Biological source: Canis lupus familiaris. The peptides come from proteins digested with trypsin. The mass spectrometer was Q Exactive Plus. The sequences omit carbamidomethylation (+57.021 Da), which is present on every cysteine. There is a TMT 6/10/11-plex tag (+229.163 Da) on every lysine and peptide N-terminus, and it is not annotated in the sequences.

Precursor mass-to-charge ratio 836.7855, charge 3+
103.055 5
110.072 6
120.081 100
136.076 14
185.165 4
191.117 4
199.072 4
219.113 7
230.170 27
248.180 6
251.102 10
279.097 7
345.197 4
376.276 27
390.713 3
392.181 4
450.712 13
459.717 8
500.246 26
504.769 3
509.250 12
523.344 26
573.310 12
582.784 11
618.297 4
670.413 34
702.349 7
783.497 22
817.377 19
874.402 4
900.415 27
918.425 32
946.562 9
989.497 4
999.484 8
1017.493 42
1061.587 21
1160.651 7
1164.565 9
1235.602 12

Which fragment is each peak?
m/z 120.081: imm. F
m/z 136.076: imm. Y
m/z 191.117: int FA-CO
m/z 219.113: int FA
m/z 230.170: tag ion
m/z 251.102: int N[Deamidated]Y-CO
m/z 279.097: int N[Deamidated]Y
m/z 345.197: b1
m/z 376.276: y1
m/z 392.181: int N[Deamidated]YI
m/z 523.344: y2
m/z 573.310: b3
m/z 670.413: y3
m/z 702.349: b4
m/z 783.497: y4
m/z 817.377: b5
m/z 900.415: b6-H2O
m/z 918.425: b6
m/z 946.562: y5
m/z 989.497: a7
m/z 999.484: b7-H2O
m/z 1017.493: b7
m/z 1061.587: y6
m/z 1160.651: y7
m/z 1164.565: b8
m/z 1235.602: b9

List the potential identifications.
DLDEDTVFALVN[Deamidated]YIFFK (very strong, 99%)

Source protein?
Serpin family A member 1 (SERPINA1, A0A8P0SPL0), residues 200 to 216 (not unique: other genes encoding it, 2).

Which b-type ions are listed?
b1, b3, b4, b5, b6, b7, b8 and b9.

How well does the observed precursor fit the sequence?
Calc. m/z 836.7820, error +4.2 ppm.